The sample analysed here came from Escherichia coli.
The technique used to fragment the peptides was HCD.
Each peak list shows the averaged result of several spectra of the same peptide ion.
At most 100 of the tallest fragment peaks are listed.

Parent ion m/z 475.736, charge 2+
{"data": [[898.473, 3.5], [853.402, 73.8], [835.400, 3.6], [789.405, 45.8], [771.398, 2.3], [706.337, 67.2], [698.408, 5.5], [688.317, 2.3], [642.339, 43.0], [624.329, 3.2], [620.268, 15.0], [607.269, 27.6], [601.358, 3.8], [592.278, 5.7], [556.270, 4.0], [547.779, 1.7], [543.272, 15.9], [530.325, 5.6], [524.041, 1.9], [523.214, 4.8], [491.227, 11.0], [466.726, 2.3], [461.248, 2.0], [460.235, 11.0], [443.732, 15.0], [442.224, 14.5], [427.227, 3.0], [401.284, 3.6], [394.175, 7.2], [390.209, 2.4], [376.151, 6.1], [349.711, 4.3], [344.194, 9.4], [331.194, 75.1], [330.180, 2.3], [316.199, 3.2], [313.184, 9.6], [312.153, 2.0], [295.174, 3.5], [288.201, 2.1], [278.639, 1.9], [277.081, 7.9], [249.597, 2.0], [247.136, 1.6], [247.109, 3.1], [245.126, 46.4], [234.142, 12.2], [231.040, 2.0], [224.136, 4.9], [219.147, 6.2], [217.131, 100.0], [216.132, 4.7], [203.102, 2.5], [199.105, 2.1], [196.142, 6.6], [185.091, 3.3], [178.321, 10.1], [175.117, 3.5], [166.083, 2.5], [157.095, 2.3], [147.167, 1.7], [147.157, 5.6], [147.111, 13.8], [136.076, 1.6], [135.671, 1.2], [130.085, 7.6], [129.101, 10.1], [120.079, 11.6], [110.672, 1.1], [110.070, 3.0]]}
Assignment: PFVM[Oxidation]EPSK
Confidence in the match: firm
Theoretical neutral mass: 949.4579 Da; Bond coverage: 7 of 7
Fragment assignments:
F immonium	120.08
y1-H2O	129.10
y1-NH3	130.09
y1	147.11
internal PS-CO	157.10
internal PS	185.09
y2-H2O	216.13
a2	217.13
y2	234.14
b2	245.13
internal VM[Oxidation]	247.11
internal M[Oxidation]E	277.08
y3-H2O	313.18
a3	316.20
y3	331.19
b3	344.19
internal VM[Oxidation]E	376.15
internal FVM[Oxidation]	394.18
b4-CH4SO	427.23
y4-H2O	442.22
precursor-CH4SO++	443.73
y4	460.24
precursor-H2O++	466.73
b4	491.23
internal FVM[Oxidation]E	523.21
y5-CH4SO	543.27
b5-CH4SO	556.27
a5	592.28
y5	607.27
b5	620.27
y6-CH4SO	642.34
y6	706.34
y7-CH4SO	789.41
y7-H2O	835.40
y7	853.40